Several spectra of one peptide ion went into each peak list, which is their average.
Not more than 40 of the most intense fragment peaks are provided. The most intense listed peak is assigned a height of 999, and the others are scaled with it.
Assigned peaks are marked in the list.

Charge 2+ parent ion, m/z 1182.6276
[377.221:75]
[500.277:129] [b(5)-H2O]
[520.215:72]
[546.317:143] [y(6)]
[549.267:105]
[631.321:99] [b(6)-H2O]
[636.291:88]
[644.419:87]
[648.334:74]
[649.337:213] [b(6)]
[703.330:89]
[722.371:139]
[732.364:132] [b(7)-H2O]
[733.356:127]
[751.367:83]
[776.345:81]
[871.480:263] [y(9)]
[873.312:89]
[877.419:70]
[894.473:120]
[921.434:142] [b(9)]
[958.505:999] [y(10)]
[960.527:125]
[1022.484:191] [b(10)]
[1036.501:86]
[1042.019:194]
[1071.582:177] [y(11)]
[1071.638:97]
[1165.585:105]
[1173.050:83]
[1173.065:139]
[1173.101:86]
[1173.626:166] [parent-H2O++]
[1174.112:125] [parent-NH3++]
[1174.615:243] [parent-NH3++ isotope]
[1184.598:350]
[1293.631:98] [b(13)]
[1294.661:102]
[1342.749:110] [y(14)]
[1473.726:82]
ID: VLASFMTGNTTGLISPDLGISAAK 90%
Chemical formula: C104H174N26O34S; Calculated monoisotopic mass: 2363.2406 Da; Cleavages seen: 7 of 23; Order not fixed by the main ion series: V1-M6, T7-N9, T11-L13, P16-L18, G19-K24

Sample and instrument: Taxon: Zea mays. The fragments were produced by CID.